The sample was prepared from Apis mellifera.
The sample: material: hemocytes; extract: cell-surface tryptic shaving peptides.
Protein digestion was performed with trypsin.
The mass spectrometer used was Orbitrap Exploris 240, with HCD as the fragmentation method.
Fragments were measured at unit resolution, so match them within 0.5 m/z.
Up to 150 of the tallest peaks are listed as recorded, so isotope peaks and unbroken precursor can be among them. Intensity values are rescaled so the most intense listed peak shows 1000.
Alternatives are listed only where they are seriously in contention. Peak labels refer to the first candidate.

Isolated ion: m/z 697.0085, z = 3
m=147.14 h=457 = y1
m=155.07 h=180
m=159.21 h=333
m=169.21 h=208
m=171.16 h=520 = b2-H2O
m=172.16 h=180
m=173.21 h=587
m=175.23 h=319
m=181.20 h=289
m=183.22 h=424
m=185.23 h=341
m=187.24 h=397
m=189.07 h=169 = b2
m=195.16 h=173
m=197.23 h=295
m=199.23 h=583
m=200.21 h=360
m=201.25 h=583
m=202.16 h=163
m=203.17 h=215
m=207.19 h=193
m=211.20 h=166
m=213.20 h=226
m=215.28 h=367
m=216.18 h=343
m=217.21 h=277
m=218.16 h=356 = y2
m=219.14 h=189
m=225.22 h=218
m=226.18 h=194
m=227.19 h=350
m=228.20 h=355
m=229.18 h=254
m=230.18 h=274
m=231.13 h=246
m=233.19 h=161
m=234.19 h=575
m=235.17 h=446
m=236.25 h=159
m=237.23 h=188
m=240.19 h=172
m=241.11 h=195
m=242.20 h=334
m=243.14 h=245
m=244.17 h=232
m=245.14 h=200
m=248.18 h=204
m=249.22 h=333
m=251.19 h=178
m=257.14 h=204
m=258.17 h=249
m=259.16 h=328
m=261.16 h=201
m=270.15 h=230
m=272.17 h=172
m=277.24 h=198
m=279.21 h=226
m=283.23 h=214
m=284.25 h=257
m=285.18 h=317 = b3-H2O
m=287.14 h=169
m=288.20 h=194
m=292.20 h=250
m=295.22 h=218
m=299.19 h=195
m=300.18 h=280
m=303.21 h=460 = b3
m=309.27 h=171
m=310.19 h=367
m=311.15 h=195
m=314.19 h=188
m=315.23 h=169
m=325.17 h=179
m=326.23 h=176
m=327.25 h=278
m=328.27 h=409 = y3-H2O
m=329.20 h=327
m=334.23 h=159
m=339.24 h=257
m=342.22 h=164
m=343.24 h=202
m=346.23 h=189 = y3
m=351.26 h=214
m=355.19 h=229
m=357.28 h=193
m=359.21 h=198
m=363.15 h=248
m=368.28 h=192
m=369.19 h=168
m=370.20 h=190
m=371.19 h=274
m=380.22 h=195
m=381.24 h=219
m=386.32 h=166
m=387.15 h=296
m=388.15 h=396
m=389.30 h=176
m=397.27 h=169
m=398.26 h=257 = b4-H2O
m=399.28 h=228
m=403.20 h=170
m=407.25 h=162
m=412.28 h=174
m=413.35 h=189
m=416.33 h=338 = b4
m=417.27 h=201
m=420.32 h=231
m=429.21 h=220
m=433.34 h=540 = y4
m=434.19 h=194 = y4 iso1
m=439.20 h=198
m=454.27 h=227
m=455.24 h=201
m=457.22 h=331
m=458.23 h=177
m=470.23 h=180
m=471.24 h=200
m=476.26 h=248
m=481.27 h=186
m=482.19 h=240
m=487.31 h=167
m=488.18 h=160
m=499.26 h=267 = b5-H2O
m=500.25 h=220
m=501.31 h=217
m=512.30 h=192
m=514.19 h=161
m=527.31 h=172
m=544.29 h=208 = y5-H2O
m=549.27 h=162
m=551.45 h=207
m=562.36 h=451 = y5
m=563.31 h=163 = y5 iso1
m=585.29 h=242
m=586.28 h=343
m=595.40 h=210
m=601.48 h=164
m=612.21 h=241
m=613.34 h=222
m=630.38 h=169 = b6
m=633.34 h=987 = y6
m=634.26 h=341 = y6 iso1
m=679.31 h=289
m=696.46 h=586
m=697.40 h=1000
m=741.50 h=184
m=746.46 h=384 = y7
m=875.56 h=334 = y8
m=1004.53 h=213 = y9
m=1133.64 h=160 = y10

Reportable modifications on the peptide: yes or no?
Negative.

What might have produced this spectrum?
- MGNLTLQPTEEEIAESQAK: 99%

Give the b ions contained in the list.
b2, b3, b4 and b6.